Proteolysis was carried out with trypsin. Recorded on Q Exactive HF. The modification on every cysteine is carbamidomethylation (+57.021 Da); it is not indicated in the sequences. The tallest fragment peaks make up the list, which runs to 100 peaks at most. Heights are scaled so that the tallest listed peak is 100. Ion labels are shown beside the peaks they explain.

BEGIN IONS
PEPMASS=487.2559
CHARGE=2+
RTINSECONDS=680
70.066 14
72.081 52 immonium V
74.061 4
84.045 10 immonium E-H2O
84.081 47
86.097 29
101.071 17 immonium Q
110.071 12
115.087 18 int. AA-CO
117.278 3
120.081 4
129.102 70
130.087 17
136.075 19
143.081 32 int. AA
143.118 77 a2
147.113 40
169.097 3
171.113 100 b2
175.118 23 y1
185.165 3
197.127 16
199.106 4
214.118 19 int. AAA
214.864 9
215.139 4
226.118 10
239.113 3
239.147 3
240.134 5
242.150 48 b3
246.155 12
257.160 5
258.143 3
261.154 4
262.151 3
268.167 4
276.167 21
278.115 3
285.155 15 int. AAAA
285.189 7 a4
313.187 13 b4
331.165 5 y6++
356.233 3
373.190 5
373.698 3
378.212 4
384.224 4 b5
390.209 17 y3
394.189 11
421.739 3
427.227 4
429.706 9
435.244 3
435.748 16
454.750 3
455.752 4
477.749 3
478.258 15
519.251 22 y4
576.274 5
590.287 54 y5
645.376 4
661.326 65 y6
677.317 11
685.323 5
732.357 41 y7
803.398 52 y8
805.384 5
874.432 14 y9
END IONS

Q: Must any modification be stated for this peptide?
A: None.

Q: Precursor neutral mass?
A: Applying (m/z − 1.00728) × 2 yields 972.497 Da.

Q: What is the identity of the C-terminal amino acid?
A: Arginine, i.e. R.

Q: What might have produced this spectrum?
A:
#1 VAAAAAESQR | confident

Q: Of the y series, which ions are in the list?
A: y1, y3, y4, y5, y6, y7, y8 and y9.